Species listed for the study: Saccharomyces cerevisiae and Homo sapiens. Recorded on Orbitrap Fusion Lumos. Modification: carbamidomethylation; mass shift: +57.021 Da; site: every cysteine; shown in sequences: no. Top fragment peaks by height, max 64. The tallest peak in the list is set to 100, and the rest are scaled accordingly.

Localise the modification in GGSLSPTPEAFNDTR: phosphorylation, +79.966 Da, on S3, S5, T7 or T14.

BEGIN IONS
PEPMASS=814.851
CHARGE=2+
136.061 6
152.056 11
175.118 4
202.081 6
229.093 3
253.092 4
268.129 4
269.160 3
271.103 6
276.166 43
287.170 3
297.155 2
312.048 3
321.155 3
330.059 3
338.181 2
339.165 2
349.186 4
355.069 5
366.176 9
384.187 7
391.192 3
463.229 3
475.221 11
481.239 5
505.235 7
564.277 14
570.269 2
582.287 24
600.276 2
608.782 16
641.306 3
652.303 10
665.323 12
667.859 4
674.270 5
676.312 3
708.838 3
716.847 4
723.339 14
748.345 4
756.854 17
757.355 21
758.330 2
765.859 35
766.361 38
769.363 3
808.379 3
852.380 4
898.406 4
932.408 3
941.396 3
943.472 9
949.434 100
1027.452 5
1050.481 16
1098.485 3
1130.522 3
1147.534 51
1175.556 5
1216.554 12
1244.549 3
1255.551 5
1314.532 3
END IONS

The site turns out to be S5: GGSLS(ph)PTPEAFNDTR. S5 fits b3 at 202.081 and y11 at 1314.532; the alternative, S3, fails to. On the basis of y9 at 1050.481 and y10 at 1147.534, the site that fits is S5, not T7. Putting the modification on S5 matches y2 at 276.166, y8 at 949.434 and y10 at 1147.534; putting it on T14 does not.

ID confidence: almost certain
Peak labels: y1 (175.118) | y2 (276.166) | y3 (391.192) | y4 (505.235) | y5 (652.303) | y6 (723.339) | y7 (852.380) | y8 (949.434) | y8^2+ (475.221) | y9 (1050.481) | y10 (1147.534) | y11 (1314.532) | b3 (202.081) | y8-NH3 (932.408) | y11-H3PO4 (1216.554) | y11-H3PO4^2+ (608.782) | y12-H3PO4^2+ (665.323) | y13-H3PO4^2+ (708.838) | b4-H2O (297.155) | b5-H3PO4 (384.187) | b6-H3PO4 (481.239) | b7-H3PO4 (582.287) | b9-H3PO4 (808.379) | b13-H3PO4 (1255.551) | precursor-H3PO4^2+ (765.859) | internal-PEAFND (674.270) | precursor-H3PO4^2+ isotope (766.361)